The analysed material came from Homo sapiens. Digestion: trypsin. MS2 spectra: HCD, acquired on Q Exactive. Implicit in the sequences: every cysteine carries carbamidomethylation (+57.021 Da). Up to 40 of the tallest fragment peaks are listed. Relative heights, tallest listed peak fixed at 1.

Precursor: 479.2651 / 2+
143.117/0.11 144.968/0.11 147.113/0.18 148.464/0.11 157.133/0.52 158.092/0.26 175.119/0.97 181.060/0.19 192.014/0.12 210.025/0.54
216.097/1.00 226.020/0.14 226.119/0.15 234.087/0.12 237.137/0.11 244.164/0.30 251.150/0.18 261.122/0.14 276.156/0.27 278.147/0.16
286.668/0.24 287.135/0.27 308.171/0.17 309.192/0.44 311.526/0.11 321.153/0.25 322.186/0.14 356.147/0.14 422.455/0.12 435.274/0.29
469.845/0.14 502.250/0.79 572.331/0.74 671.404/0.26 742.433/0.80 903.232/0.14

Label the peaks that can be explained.
175.119 (y1), 322.186 (y2), 435.274 (y3), 572.331 (y4), 286.668 (y4^2+), 671.404 (y5), 742.433 (y6), 216.097 (b2), 287.135 (b3), 158.092 (y1-NH3), 237.137 (internal-VH), 251.150 (internal-HI), 308.171 (internal-AVH)

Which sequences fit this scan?
SQAVHIFR
Estimated probability: 99%